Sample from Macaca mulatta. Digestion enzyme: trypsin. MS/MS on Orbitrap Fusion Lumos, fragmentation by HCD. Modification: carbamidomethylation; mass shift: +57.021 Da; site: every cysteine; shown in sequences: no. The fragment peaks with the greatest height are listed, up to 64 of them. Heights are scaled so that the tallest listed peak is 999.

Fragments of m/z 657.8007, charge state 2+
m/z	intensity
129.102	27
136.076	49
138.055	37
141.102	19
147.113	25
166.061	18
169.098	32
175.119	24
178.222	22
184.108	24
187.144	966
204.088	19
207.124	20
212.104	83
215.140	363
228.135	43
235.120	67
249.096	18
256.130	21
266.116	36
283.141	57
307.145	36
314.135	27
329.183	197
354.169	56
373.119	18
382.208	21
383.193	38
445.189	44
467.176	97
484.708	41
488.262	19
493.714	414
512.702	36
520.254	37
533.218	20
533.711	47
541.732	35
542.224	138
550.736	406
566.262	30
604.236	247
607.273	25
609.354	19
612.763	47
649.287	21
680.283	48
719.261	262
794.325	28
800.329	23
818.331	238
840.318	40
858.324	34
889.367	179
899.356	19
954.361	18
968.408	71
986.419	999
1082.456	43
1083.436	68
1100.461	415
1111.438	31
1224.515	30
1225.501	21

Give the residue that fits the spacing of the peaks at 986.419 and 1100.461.
The match is asparagine (N): gap 114.042, residue mass 114.043.

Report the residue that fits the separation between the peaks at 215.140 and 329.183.
They sit 114.043 apart, and that matches asparagine (N) (residue mass 114.043).

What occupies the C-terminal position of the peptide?
Lysine, K.

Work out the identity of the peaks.
147.113 is y1 +K | 307.145 is y2 +C | 467.176 is y3 +C | 604.236 is y4 +H | 719.261 is y5 +D | 818.331 is y6 +V | 889.367 is y7 +A | 445.189 is y7(2+) | 986.419 is y8 +P | 493.714 is y8(2+) | 1100.461 is y9 +N | 550.736 is y9(2+) | 607.273 is y10(2+) +I | 215.140 is b2 +TI | 329.183 is b3 +N | 129.102 is y1-H2O | 968.408 is y8-H2O | 484.708 is y8-H2O(2+) | 1082.456 is y9-H2O | 1083.436 is y9-NH3 | 541.732 is y9-H2O(2+) | 542.224 is y9-NH3(2+) | 187.144 is a2 | 649.287 is p-NH3(2+) | 141.102 is internal PA-CO | 169.098 is internal PA | 184.108 is internal NP-CO | 212.104 is internal NP | 228.135 is internal IN | 283.141 is internal NPA | 382.208 is internal NPAV | 383.193 is internal PAVD | 520.254 is internal PAVDH | 680.283 is internal PAVDHC

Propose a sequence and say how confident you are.
* TINPAVDHCCK	confident, 99%

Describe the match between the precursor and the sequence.
The computed m/z is 657.8001; the error is therefore +0.9 ppm.

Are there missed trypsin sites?
There are none.